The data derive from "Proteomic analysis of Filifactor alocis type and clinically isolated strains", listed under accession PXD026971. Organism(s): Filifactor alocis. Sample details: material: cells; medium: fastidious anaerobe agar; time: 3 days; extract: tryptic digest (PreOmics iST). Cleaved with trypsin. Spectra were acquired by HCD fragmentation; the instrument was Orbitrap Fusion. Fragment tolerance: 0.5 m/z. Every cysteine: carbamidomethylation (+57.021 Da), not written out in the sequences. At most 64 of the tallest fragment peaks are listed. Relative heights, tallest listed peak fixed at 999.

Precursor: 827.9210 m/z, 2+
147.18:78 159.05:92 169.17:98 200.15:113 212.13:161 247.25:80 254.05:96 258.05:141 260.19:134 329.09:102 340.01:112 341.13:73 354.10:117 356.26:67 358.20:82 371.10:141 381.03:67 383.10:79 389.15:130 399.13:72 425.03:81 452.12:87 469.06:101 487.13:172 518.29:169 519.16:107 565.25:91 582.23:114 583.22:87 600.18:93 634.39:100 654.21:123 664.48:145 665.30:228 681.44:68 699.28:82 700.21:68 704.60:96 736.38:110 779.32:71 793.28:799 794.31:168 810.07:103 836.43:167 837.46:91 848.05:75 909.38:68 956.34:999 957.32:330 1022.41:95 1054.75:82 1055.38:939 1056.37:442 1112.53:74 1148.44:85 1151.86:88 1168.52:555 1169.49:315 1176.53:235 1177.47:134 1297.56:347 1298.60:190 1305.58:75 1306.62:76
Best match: GTAQEIVYGAFEEIK
Match probability: 99%
Modifications: none
Elemental formula: C75H115N17O25
Calculated monoisotopic mass: 1653.8250 Da
Measured neutral mass: 1653.827 Da
Ions assigned: y1 = 147.18; b2 = 159.05; b3-H2O = 212.13; y2 = 260.19; b4-H2O = 340.01; b4 = 358.20; y3-H2O = 371.10; y3 = 389.15; b5-H2O = 469.06; b5 = 487.13; y4 = 518.29; b6-H2O = 582.23; b6 = 600.18; y5 = 665.30; b7-H2O = 681.44; b7 = 699.28; y6 = 736.38; y7 = 793.28; y7 M+1 = 794.31; y8 = 956.34; y8 M+1 = 957.32; y9 = 1055.38; y9 M+1 = 1056.37; y10 = 1168.52; y10 M+1 = 1169.49; y11 = 1297.56; y11 M+1 = 1298.60